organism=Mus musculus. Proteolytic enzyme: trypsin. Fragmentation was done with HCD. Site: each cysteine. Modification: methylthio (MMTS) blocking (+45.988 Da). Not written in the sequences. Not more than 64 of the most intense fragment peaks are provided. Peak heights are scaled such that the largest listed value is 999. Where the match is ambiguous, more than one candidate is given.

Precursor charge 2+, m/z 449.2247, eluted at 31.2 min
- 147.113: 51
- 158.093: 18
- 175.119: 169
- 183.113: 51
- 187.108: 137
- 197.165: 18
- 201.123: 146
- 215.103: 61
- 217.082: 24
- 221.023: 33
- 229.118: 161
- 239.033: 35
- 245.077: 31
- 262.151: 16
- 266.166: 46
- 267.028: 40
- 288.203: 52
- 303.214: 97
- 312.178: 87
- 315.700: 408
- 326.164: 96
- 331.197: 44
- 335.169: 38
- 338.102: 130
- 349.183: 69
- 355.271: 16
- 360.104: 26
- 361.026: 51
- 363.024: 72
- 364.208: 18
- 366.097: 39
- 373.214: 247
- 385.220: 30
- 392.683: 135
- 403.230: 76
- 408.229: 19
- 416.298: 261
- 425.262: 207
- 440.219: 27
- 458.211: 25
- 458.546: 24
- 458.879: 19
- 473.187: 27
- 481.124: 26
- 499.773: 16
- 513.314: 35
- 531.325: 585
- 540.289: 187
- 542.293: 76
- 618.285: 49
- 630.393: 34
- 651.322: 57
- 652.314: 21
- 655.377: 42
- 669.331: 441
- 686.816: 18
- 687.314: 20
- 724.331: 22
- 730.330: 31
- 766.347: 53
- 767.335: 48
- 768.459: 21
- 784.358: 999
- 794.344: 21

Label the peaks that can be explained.
175.12	y1
312.18	y2
425.26	y3
540.29	y4
669.33	y5
335.17	y5++
784.36	y6
392.68	y6++
229.12	b2
473.19	b4
158.09	y1-NH3
651.32	y5-H2O
326.16	y5-H2O++
766.35	y6-H2O
767.34	y6-NH3
201.12	a2
440.22	p-H2O++
217.08	DE-CO internal
245.08	DE internal
360.10	DED internal

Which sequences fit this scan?
IDEDLHR, 95%

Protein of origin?
MORC family CW-type zinc finger protein 4 (Morc4, Q8BMD7), residues 470 to 476; it is shared, with other genes numbering 1.

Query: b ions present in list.
b2 and b4.

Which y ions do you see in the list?
y1, y2, y3, y4, y5 and y6.